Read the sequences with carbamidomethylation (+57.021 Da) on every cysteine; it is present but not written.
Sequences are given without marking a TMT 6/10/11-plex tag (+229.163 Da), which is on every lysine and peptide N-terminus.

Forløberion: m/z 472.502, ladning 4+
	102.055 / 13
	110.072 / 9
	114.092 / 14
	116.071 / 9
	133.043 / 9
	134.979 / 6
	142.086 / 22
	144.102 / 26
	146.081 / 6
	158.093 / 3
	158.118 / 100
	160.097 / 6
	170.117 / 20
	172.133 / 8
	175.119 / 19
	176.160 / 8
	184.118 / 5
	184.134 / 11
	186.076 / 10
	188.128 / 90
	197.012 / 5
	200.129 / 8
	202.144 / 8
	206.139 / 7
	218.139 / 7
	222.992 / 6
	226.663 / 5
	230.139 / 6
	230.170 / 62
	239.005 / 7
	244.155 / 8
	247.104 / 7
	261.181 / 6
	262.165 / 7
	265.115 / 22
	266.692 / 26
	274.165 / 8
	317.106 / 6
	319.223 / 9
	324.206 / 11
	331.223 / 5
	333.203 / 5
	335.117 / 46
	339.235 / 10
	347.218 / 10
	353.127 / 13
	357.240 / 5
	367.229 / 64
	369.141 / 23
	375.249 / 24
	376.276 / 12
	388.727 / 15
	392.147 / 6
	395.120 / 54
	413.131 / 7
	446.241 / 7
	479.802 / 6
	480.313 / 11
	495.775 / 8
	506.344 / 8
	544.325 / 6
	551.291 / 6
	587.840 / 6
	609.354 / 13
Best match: HLECQVDEDRK (confidence 99%)
Modifications: only the fixed ones | Elemental formula: C73[13C]8H133N21[15N]2O26S | Calculated mass: 1885.9722 Da | Share of listed intensity explained: 28% | Bond coverage: 9 of 10 | Protein's organism: Mus musculus | Cleavage: one end was not made by the enzyme | Order not fixed by the main ion series: C4-Q5
Labelled peaks: 102.055 imm E | 110.072 imm H | 133.043 imm C(cam) | 184.118 b1^2+ | 230.170 cleaved tag | 266.692 y2^2+ | 324.206 y3^2+ | 339.235 a1 | 367.229 b1 | 376.276 y1 | 388.727 y4^2+ | 446.241 y5^2+ | 480.313 b2 | 495.775 y6^2+ | 551.291 y7-NH3^2+ | 609.354 b3

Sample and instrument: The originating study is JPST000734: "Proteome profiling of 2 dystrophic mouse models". This one is from Mus musculus. The sample: strain: C57BL/6 background; material: tibialis anterior muscle; health: mixed: healthy and Duchenne muscular dystrophy models; time: 16 weeks of age; multiplexed genotypes: wild type, mdx, mdx52 (3 mice each); fraction: IEF fraction 69. The peptides result from digestion with trypsin. Run on Q Exactive, fragmented with HCD.